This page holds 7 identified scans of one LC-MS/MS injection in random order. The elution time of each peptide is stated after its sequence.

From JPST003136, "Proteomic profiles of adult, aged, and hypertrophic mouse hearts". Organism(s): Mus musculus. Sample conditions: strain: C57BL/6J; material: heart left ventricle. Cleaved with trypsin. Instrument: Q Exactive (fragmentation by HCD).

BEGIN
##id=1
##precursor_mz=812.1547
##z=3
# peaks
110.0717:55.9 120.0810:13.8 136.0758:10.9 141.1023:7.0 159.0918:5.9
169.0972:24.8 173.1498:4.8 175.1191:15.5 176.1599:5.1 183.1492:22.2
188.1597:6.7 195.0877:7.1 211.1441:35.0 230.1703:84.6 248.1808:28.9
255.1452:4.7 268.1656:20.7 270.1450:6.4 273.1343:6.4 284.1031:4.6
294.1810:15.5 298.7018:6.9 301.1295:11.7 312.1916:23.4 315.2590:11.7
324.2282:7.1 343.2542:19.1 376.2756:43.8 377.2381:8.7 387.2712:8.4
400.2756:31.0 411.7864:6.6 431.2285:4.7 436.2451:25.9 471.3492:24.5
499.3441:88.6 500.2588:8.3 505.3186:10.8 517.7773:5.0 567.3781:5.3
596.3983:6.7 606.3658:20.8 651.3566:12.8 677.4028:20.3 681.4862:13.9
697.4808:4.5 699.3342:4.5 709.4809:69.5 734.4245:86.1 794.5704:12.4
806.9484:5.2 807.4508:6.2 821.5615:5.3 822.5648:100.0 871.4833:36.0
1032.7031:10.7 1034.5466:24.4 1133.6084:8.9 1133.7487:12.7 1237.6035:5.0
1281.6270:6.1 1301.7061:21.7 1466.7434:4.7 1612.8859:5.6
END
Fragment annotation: y1+ +K[TMT6plex] 376.2756, y2+ +E 505.3186, y3+ +T 606.3658, y4+ +A 677.4028, y5+ +G 734.4245, y6+ +H 871.4833, y6++ 436.2451, y7+ +Y 1034.5466, y7++ 517.7773, y8+ +V 1133.6084, y10+ +PA 1301.7061, y10++ 651.3566, y13+ +PLT 1612.8859, y13++ 806.9484, b1+ +[TMT6plex]-L 343.2542, b2+ +G 400.2756, b3+ +V 499.3441, b4+ +P 596.3983, b5+ +L 709.4809, b6+ +L 822.5648, b8+ +PL 1032.7031, b9+ +T 1133.7487, a1+ 315.2590, a3+ 471.3492, a5+ 681.4862, a6+ 794.5704, int(PA-CO) 141.1023, int(PA) 169.0972, int(PL-CO) 183.1492, int(HG) 195.0877, int(PL) 211.1441, int(PAV) 268.1656, int(TPA) 270.1450, int(YH-CO) 273.1343, int(PLT-H2O) 294.1810, int(YH) 301.1295, int(PLT) 312.1916, int(PLL) 324.2282, int(PAVY) 431.2285, immonium H 110.0717, immonium Y 136.0758, cleaved tag 230.1703, y13++ isotope 807.4508
Plausible peptides:
1. [TMT6plex]-LGVPLLPLTPAVYHGATEK[TMT6plex] [secure]
tR = 70.6 min

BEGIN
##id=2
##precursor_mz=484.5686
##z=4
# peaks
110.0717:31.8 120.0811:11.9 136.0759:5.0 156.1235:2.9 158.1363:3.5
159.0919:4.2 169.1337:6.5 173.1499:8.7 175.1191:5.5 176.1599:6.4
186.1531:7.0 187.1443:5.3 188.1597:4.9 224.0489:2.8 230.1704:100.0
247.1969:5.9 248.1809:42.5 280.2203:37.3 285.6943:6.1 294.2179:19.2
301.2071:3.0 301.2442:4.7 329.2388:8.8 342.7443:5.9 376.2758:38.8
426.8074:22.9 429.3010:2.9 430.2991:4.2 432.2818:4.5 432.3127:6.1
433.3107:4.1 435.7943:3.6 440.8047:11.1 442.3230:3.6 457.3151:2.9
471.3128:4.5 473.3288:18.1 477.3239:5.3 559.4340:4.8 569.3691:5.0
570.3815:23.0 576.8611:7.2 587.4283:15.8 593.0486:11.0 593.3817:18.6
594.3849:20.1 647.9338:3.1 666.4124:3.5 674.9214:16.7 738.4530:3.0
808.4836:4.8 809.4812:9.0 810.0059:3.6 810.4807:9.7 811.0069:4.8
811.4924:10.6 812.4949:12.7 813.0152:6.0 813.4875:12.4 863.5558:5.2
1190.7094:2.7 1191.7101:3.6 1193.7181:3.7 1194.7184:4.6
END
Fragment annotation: y1+ +K[TMT6plex] 376.2758, y6++ 576.8611, y8++ +PV 674.9214, b1+ +[TMT6plex]-K[TMT6plex] 587.4283, b1++ 294.2179, b2++ +P 342.7443, b4++ +VS 435.7943, b5++ +A 471.3128, y8-NH3++ 666.4124, a1+ 559.4340, immonium F 120.0811, cleaved tag 230.1704
Plausible peptides:
1. [TMT6plex]-K[TMT6plex]PVSAFNK[TMT6plex]K[TMT6plex] [secure]
tR = 33.7 min

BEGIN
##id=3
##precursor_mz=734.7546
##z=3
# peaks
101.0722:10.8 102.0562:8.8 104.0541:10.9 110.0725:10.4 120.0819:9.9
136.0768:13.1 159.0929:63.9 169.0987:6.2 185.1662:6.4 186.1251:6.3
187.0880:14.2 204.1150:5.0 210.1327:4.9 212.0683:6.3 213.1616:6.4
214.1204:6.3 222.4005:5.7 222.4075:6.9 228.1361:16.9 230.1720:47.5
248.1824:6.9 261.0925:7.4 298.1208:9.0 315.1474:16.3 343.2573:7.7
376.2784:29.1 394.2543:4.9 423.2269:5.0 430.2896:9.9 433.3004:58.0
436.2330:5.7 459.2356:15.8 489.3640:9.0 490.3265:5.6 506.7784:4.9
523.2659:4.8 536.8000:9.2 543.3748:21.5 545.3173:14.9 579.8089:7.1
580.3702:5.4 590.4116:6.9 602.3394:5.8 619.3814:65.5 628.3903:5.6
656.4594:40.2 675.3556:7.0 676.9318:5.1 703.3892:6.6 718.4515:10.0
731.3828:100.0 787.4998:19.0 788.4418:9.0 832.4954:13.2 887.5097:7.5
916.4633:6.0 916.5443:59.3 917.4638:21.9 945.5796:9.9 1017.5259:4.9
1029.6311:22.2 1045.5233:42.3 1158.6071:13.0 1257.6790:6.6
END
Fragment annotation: y1+ +K[TMT6plex] 376.2784, y2+ +G 433.3004, y3+ +W 619.3814, y4+ +V 718.4515, y5+ +N 832.4954, y6+ +L 945.5796, b1+ +[TMT6plex]-L 343.2573, b2+ +S 430.2896, b3+ +D 545.3173, b4+ +G 602.3394, b5+ +E 731.3828, b6+ +W 917.4638, b7+ +Q 1045.5233, b8+ +L 1158.6071, b9+ +V 1257.6790, a5+ 703.3892, a7+ 1017.5259, int(LV-CO) 185.1662, int(NV-CO) 186.1251, int(LV) 213.1616, int(NV) 214.1204, int(LN) 228.1361, int(WQ) 315.1474, immonium Q 101.0722, immonium E 102.0562, immonium W 159.0929, cleaved tag 230.1720
Plausible peptides:
1. [TMT6plex]-LSDGEWQLVLNVWGK[TMT6plex] [probable]
tR = 90.4 min

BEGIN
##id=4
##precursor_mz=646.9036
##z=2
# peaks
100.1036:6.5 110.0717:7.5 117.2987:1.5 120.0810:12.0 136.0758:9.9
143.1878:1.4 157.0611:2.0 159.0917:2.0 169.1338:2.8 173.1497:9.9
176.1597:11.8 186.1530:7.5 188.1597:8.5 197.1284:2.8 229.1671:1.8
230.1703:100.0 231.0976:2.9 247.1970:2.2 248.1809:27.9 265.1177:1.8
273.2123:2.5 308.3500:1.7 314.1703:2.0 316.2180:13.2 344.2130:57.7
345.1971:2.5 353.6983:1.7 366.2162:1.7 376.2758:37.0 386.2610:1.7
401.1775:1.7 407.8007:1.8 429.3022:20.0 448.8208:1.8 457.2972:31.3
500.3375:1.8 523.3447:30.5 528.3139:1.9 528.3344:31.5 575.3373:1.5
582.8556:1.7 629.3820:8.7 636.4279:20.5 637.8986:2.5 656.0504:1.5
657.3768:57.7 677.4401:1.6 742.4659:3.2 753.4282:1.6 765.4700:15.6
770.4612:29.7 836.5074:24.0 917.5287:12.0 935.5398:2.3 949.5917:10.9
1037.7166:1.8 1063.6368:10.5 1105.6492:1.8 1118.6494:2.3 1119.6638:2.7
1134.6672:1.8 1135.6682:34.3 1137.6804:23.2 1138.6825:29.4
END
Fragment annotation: y1+ +K[TMT6plex] 376.2758, y2+ +F 523.3447, y3+ +L 636.4279, y4+ +E 765.4700, y5+ +A 836.5074, y6+ +L 949.5917, b1+ +[TMT6plex]-N 344.2130, b2+ +L 457.2972, b3+ +A 528.3344, b4+ +E 657.3768, b5+ +L 770.4612, b6+ +F 917.5287, b5-NH3+ 753.4282, a1+ 316.2180, a2+ 429.3022, a3+ 500.3375, a4+ 629.3820, a5+ 742.4659, prec-H2O++ 637.8986, int(LAE) 314.1703, immonium F 120.0810, cleaved tag 230.1703
Plausible peptides:
1. [TMT6plex]-NLAELFK[TMT6plex] [secure]
tR = 62.8 min

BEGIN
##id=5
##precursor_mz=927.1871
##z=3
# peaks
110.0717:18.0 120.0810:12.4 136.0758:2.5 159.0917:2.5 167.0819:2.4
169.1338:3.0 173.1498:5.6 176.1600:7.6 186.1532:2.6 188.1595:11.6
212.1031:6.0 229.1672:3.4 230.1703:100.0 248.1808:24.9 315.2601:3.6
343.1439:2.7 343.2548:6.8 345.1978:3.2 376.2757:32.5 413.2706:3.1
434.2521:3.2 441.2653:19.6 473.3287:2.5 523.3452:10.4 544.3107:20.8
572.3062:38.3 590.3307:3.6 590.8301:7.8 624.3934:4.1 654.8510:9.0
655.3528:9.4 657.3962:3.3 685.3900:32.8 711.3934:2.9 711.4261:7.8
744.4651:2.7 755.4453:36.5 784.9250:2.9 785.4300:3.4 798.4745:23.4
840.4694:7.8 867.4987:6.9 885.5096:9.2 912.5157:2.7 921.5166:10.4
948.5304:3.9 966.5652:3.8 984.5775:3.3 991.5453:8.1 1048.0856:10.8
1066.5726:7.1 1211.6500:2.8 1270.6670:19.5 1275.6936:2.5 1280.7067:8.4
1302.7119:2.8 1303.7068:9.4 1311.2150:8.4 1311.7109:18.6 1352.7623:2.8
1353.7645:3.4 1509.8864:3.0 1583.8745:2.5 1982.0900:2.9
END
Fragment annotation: y1+ +K[TMT6plex] 376.2757, y2+ +F 523.3452, y3+ +T 624.3934, y4+ +S 711.4261, y5+ +E 840.4694, y11+ 1509.8864, y11++ 755.4453, y16+ 1982.0900, y16++ 991.5453, y17++ +I 1048.0856, b2+ +[TMT6plex]-PN 441.2653, b3+ +M 572.3062, b4+ +I 685.3900, b5+ +I 798.4745, b6+ +S 885.5096, b7+ +V 984.5775, b10+ +NGD 1270.6670, b13+ +LVT 1583.8745, y7-NH3+ 1066.5726, y8-NH3++ 590.3307, y9-NH3+ 1280.7067, b6-H2O+ 867.4987, b7-H2O+ 966.5652, a2+ 413.2706, a3+ 544.3107, a4+ 657.3962, prec-NH3+++ 921.5166, immonium F 120.0810, cleaved tag 230.1703
Plausible peptides:
1. [TMT6plex]-PNMIISVNGDLVTIRSESTFK[TMT6plex] [secure]
tR = 69.3 min

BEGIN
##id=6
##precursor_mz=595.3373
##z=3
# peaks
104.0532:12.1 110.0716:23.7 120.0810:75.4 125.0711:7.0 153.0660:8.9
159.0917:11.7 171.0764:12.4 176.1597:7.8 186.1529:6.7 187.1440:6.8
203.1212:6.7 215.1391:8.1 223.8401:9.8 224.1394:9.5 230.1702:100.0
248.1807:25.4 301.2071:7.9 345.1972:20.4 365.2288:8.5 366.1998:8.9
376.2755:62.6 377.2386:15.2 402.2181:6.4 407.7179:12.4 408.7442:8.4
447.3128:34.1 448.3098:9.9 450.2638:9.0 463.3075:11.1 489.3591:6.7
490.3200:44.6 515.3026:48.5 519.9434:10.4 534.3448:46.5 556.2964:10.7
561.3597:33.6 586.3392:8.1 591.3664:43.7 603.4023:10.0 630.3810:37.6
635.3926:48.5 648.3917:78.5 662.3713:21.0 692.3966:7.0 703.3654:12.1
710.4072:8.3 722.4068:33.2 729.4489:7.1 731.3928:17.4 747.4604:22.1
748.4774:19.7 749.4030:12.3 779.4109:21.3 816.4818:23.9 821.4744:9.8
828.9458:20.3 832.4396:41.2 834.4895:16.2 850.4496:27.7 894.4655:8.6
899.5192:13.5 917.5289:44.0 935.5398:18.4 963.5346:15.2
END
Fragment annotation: y1+ +K[TMT6plex] 376.2755, y2+ +N 490.3200, y3+ +T 591.3664, y4+ +M 722.4068, y5+ +V 821.4744, b1+ +[TMT6plex]-N[Deamidated] 345.1972, b2+ +G 402.2181, b3+ +L 515.3026, b4+ +F 662.3713, b5+ +S 749.4030, b6+ +T 850.4496, b7+ +L 963.5346, y6-NH3+ 917.5289, b5-H2O+ 731.3928, b6-H2O+ 832.4396, a7+ 935.5398, immonium M 104.0532, immonium F 120.0810, cleaved tag 230.1702
Plausible peptides:
1. [TMT6plex]-N[Deamidated]GLFSTLVMTNK[TMT6plex] [secure]
tR = 73.2 min

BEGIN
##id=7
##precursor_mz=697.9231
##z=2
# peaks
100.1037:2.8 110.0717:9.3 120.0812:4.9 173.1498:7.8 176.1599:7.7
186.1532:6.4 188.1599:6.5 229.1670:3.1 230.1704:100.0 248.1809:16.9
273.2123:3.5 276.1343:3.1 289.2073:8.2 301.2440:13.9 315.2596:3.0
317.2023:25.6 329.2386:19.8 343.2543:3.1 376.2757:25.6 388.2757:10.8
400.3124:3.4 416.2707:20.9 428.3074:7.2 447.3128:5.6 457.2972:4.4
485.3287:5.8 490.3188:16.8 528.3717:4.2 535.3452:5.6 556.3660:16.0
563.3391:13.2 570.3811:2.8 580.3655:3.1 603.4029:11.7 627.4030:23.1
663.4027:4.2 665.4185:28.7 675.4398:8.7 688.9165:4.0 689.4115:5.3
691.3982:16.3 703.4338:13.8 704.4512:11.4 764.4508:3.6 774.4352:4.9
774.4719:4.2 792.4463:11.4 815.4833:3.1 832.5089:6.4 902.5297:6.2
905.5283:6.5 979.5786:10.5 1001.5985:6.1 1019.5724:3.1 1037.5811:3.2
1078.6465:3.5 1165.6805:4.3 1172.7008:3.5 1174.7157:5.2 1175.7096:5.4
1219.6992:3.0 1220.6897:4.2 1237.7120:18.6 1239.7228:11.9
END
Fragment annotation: y1+ +K[TMT6plex] 376.2757, y2+ +N 490.3188, y3+ +I 603.4029, y4+ +T 704.4512, y5+ +Q 832.5089, y6+ +F 979.5786, y7+ +V 1078.6465, b1+ +[TMT6plex]-S 317.2023, b2+ +V 416.2707, b3+ +F 563.3391, b4+ +Q 691.3982, b5+ +T 792.4463, b6+ +I 905.5283, b7+ +N 1019.5724, y5-NH3+ 815.4833, b5-H2O+ 774.4352, a1+ 289.2073, a2+ 388.2757, a3+ 535.3452, a4+ 663.4027, a5+ 764.4508, prec-H2O++ 688.9165, prec-NH3++ 689.4115, immonium F 120.0812, cleaved tag 230.1704
Plausible peptides:
1. [TMT6plex]-SVFQTINK[TMT6plex] [secure]
tR = 48.7 min